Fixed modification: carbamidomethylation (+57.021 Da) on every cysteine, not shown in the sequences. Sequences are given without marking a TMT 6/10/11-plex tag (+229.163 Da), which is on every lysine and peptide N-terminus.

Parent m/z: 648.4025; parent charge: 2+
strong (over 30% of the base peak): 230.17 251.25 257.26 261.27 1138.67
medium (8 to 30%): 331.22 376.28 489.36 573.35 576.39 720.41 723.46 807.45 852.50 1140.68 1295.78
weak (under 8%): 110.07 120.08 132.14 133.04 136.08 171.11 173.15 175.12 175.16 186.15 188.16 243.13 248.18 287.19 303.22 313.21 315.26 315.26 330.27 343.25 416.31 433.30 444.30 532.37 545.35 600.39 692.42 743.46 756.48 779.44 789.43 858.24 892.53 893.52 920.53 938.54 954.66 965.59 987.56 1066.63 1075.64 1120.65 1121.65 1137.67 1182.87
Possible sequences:
  TLEFSIK, probability 0.98
Mods: only the fixed ones
Formula: C55[13C]8H104N10[15N]2O16
Precursor error: +0.2 ppm
Precursor neutral mass: 1294.790 Da
Residues whose order the peaks leave open: none
Explained peaks:
120.08  immonium F
230.17  whole tag
303.22  a1
331.22  b1
376.28  y1
416.31  a2
444.30  b2
489.36  y2
545.35  a3
573.35  b3
576.39  y3
692.42  a4
720.41  b4
723.46  y4
789.43  b5-H2O
807.45  b5
852.50  y5
892.53  a6
920.53  b6
965.59  y6

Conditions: Source organism: Mytilus galloprovincialis. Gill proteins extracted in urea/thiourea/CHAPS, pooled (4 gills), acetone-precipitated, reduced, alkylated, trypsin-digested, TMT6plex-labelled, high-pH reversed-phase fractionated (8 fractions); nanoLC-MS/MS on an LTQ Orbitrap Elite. Sample details: run type: fraction series; material: gills; mixed conditions: control, solvent control (acetone) and TDCPP 10 µg/L at 7 and 28 days; extract: high pH reversed-phase peptide fraction; fraction: fraction 6. Enzymatic digestion was performed using trypsin. Instrument of acquisition: LTQ Orbitrap Elite.